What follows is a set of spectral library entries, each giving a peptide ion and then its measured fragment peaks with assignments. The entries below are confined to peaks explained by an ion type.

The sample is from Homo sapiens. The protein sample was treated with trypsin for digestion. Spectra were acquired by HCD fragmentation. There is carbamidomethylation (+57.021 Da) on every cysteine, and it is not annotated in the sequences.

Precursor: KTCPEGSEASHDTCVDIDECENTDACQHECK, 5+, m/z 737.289
262.0853 17 int TC
290.0797 21 int EC
307.1432 18 y2
390.1787 8 b3
418.1728 15 y3-18
524.1993 8 y8(2+)
573.2418 21 y4
574.7293 16 y9(2+)
616.2723 7 b5
631.7484 14 y10(2+)
650.2683 17 b12(2+)
687.2610 13 y11-18(2+)
691.7867 7 b13-18(2+)
692.2901 14 b13-17(2+)
696.2725 8 y11(2+)
700.7903 31 b13(2+)
701.3013 15 y5
742.3176 17 b7-18
767.7685 7 y12-17(2+)
771.7997 19 b14-18(2+)
776.2830 23 y12(2+)
780.8015 43 b14(2+)
830.3384 18 b15(2+)
831.8025 14 y13-18(2+)
840.8046 17 y13(2+)
887.8514 100 b16(2+)
898.3120 34 y14(2+)
932.3734 20 y7
944.3919 7 b17(2+)
960.4264 7 b9
1001.9170 20 b18(2+)
1047.4065 27 y8
1148.4370 19 y9
1262.4930 7 y10
Confidence: 99%